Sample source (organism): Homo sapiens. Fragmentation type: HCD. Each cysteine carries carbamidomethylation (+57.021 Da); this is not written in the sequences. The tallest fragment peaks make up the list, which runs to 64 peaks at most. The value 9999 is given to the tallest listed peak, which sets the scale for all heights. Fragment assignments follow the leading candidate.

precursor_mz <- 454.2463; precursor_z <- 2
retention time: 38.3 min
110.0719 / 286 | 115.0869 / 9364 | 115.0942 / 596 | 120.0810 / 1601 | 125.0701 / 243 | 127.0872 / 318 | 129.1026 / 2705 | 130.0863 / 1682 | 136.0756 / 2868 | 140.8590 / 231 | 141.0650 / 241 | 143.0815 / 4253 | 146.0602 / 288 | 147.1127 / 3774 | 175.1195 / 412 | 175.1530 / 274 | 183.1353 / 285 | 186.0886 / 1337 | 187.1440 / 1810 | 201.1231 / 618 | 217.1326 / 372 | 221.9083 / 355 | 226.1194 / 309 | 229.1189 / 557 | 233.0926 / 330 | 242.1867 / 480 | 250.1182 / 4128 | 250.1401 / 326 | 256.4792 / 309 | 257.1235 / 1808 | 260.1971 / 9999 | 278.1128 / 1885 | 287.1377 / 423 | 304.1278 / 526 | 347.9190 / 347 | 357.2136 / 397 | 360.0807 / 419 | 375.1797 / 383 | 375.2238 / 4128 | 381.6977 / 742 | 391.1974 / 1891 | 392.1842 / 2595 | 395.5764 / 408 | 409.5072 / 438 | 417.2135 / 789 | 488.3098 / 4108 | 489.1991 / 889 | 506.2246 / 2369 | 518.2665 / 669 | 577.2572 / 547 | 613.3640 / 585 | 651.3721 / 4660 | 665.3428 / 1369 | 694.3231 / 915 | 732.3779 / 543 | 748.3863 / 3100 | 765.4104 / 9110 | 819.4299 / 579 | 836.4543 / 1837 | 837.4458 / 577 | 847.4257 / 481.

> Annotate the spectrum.
y1 +K = 147.1127, y2 +I = 260.1971, y3 +D = 375.2238, y4 +L = 488.3098, y5 +Y = 651.3721, y6 +N = 765.4104, y7 +A = 836.4543, b2 +AA = 143.0815, b3 +N = 257.1235, y1-H2O = 129.1026, y1-NH3 = 130.0863, y2-H2O = 242.1867, y3-H2O = 357.2136, y6-NH3 = 748.3863, y7-NH3 = 819.4299, b2-H2O = 125.0701, a2 = 115.0869, int. AN = 186.0886, int. LD-CO = 201.1231, int. LD = 229.1189, int. NY-CO = 250.1182, int. NY = 278.1128, int. NYL = 391.1974, int. YLD = 392.1842, int. NYLD = 506.2246, Y immonium = 136.0756

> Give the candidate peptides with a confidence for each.
1. AANYLDIK (confidence 99%)

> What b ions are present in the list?
b2 and b3.